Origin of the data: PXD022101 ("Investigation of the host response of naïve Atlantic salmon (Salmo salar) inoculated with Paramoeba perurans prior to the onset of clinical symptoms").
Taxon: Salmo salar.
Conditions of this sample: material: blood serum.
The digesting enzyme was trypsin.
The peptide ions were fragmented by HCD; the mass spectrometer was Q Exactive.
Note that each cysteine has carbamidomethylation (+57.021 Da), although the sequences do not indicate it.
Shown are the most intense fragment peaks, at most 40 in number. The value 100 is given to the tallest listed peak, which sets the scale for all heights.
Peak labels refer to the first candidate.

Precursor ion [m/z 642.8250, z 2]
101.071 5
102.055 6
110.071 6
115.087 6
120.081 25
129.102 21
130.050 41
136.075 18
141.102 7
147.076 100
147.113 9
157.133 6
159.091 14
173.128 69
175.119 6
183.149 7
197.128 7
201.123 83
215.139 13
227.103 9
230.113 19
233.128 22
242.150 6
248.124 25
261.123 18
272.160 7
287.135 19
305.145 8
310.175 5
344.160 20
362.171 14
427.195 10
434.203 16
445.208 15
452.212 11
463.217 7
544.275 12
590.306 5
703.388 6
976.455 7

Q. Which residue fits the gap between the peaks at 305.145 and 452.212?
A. gap=147.067; residue=phenylalanine (F); residue mass=147.068

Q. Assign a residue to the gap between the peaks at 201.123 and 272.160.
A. It works out to 71.037, which fits alanine (A) (residue mass 71.037).

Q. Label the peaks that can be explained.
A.
| m/z | ion |
|---|---|
| 147.076 | y1 |
| 248.124 | y2 |
| 305.145 | y3 |
| 452.212 | y4 |
| 201.123 | b2 |
| 272.160 | b3 |
| 130.050 | y1-NH3 |
| 230.113 | y2-H2O |
| 287.135 | y3-H2O |
| 434.203 | y4-H2O |
| 173.128 | a2 |
| 233.128 | PY-CO internal |
| 261.123 | PY internal |
| 344.160 | PYT-H2O internal |
| 362.171 | PYT internal |
| 463.217 | PYTT internal |
| 101.071 | imm(Q) |
| 120.081 | imm(F) |
| 136.075 | imm(Y) |

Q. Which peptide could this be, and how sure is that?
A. {"SLAPYTTVFGTQ": "99%"}